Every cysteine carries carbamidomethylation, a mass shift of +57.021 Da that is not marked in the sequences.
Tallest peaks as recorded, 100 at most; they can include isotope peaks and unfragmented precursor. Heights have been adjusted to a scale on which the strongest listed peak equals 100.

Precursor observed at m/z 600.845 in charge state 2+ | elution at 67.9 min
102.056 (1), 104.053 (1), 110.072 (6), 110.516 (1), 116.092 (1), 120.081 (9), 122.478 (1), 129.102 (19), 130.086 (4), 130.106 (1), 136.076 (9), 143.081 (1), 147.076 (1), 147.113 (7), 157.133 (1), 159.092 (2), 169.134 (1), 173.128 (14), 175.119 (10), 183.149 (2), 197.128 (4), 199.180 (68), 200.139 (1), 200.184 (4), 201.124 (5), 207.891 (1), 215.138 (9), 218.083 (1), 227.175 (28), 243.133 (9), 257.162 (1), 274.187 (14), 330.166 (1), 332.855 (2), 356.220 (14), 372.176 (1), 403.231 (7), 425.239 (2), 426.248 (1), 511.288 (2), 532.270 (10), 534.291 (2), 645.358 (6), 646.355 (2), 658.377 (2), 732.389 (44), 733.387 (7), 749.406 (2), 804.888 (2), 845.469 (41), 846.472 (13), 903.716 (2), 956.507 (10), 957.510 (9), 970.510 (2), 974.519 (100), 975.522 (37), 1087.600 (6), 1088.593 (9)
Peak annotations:
102.056,imm. E
173.128,int(LS-CO)
175.119,y1+
199.180,a2+
200.184,a2+ isotope
201.124,int(LS)
215.138,int(IE-CO)
227.175,b2+
243.133,int(IE)
257.162,y2-NH3+
274.187,y2+
330.166,int(ELS)
356.220,b3+
372.176,int(LEE)
403.231,y3+
532.270,y4+
645.358,y5+
732.389,y6+
733.387,y6+ isotope
845.469,y7+
846.472,y7+ isotope
956.507,y8-H2O+
957.510,y8-H2O+ isotope
974.519,y8+
975.522,y8+ isotope
1087.600,y9+
Likeliest peptide: IIELSLEEVR
Estimated confidence: confident, 99%
Modifications: none
Calculated mass: 1199.6762 Da
Explained intensity: 82%
Bonds covered: 9 of 9
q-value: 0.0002
Observed mass: 1199.675 Da

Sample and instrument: Derived from Drosophila melanogaster. Sample conditions: strain: w1118; material: sperm from seminal vesicles; time: 7 days old; medium: cornmeal medium. The digestion used trypsin. Instrument = Q Exactive.